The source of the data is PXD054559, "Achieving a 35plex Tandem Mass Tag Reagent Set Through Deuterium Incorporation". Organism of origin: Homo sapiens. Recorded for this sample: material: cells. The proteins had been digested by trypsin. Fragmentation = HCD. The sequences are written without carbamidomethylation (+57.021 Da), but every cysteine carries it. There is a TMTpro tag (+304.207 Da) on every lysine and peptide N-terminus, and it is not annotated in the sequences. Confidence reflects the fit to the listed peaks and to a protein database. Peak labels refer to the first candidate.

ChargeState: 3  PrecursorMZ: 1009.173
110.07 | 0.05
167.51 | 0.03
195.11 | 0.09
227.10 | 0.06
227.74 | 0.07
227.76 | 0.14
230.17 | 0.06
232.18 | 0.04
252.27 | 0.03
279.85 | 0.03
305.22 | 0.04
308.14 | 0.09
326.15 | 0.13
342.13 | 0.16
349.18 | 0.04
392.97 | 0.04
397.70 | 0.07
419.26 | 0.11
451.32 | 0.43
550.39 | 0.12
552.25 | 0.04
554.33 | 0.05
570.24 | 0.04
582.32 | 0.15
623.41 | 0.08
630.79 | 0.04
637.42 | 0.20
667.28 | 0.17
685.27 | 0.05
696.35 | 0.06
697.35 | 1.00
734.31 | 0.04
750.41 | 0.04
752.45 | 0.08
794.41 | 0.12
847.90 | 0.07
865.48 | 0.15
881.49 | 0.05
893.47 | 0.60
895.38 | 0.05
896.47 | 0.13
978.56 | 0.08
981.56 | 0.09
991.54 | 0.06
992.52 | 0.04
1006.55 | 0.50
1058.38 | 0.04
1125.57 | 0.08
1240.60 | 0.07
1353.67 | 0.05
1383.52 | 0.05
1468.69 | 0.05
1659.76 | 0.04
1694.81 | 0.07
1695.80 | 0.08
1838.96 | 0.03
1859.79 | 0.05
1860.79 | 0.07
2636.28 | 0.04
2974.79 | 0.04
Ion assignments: 451.32 y1 | 550.39 y2 | 637.42 y3 | 752.45 y4 | 881.49 y5 | 1125.57 y7 | 1240.60 y8 | 1353.67 y9 | 1468.69 y10 | 1694.81 y12 | 847.90 y12 2+ | 419.26 b1 | 582.32 b2 | 697.35 b3 | 794.41 b4 | 893.47 b5 | 1006.55 b6 | 992.52 y6-H2O | 554.33 a2 | 865.48 a5 | 978.56 a6 | 195.11 internal PP | 227.10 internal PE | 326.15 internal PPM | 342.13 internal PED | 552.25 internal PPMPE | 570.24 internal PEDID | 667.28 internal PPMPED | 685.27 internal PEDIDD | 305.22 whole tag | 1695.80 y12 isotope
Putative IDs:
1) NYDPVLPPMPEDIDDEEDSVK (very likely, 90%)
Calculated monoisotopic mass: 3024.4771 Da; Matched intensity: 75%; Backbone bonds with an ion: 16 of 20; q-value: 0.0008; Species: Homo sapiens; Neutral mass: 3024.497 Da; Order not fixed by the main ion series: P7-M9, P10-E11, D15-E16